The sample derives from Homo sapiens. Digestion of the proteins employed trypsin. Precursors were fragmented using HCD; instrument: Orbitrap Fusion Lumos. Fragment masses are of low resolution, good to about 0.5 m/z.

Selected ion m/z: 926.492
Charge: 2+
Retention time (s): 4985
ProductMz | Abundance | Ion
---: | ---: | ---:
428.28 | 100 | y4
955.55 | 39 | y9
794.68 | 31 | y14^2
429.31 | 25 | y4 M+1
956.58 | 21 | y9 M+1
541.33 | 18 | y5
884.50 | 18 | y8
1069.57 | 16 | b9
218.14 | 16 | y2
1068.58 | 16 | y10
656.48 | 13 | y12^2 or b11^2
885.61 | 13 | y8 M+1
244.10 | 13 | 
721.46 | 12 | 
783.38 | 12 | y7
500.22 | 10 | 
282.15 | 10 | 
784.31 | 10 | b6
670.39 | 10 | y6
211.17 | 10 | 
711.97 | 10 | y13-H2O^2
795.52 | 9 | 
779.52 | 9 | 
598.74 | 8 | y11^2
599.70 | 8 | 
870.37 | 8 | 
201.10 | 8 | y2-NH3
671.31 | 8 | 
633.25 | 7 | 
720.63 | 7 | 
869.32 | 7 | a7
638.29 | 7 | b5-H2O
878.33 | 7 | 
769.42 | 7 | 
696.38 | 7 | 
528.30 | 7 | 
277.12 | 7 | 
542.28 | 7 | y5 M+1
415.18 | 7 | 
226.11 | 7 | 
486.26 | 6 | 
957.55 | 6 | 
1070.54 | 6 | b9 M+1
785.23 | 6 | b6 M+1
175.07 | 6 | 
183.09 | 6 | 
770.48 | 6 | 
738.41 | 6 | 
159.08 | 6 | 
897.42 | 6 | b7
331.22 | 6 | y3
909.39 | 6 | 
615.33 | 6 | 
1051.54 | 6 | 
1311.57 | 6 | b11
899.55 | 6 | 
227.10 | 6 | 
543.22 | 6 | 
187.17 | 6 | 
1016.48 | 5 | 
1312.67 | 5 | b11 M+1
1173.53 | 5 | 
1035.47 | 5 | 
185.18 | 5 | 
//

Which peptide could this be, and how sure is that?
1. IC[+47.9847]FEDKIATLEIPLAK (very likely)

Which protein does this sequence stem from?
Titin (TTN, Q8WZ42), residues 4619 to 4634.

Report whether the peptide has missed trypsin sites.
After K6; 1 in total.

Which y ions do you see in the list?
y2, y3, y4, y5, y6, y7, y8, y9, y10, y11 and y14.

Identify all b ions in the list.
b6, b7, b9 and b11.